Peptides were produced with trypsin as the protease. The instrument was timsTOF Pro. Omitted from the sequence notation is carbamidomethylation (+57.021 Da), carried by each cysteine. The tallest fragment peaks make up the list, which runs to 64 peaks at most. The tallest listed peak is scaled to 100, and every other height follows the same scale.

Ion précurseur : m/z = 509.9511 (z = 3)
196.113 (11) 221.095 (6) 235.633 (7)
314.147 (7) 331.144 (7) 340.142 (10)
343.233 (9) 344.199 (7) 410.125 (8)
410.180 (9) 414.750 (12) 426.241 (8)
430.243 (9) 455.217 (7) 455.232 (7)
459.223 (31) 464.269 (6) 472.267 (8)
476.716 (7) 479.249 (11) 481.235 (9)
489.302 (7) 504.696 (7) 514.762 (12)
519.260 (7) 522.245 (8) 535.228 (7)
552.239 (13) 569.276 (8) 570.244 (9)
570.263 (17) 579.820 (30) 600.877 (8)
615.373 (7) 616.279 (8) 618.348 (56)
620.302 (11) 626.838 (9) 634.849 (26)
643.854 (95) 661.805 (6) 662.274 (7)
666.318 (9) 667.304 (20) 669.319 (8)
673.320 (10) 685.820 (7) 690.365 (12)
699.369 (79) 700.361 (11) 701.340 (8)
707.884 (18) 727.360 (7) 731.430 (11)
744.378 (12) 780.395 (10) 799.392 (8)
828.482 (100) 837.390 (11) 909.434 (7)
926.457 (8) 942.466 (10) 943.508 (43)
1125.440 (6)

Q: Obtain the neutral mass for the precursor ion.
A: With 1.00728 as the proton mass, (m/z − 1.00728) × 3 = 1526.831 Da.

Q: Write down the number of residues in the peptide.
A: The peptide is 14 residues long.

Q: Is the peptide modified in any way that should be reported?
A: Nope.

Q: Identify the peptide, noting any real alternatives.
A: LQGASKDPIEQTIK 99%

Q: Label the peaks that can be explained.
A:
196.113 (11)[?] 221.095 (6)[?] 235.633 (7)[?]
314.147 (7)[?] 331.144 (7)[?] 340.142 (10)[?]
343.233 (9)[y3-H2O] 344.199 (7)[?] 410.125 (8)[?]
410.180 (9)[?] 414.750 (12)[y7++] 426.241 (8)[?]
430.243 (9)[?] 455.217 (7)[DPIE internal] 455.232 (7)[?]
459.223 (31)[?] 464.269 (6)[?] 472.267 (8)[y8++]
476.716 (7)[?] 479.249 (11)[?] 481.235 (9)[?]
489.302 (7)[y4] 504.696 (7)[?] 514.762 (12)[?]
519.260 (7)[?] 522.245 (8)[?] 535.228 (7)[?]
552.239 (13)[?] 569.276 (8)[?] 570.244 (9)[?]
570.263 (17)[?] 579.820 (30)[y10++] 600.877 (8)[?]
615.373 (7)[?] 616.279 (8)[?] 618.348 (56)[y5]
620.302 (11)[?] 626.838 (9)[?] 634.849 (26)[y12-H2O++]
643.854 (95)[y12++] 661.805 (6)[?] 662.274 (7)[?]
666.318 (9)[?] 667.304 (20)[?] 669.319 (8)[?]
673.320 (10)[?] 685.820 (7)[?] 690.365 (12)[?]
699.369 (79)[y13-NH3++] 700.361 (11)[b7] 701.340 (8)[?]
707.884 (18)[y13++] 727.360 (7)[?] 731.430 (11)[y6]
744.378 (12)[?] 780.395 (10)[b8-NH3] 799.392 (8)[?]
828.482 (100)[y7] 837.390 (11)[?] 909.434 (7)[?]
926.457 (8)[?] 942.466 (10)[?] 943.508 (43)[y8]
1125.440 (6)[?]

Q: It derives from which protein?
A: Thioredoxin-like protein 1 (EDS130_LOCUS37728, A0A814IPB2, Adineta ricciae), residues 89 to 102 (not unique: other genes encoding it, 3).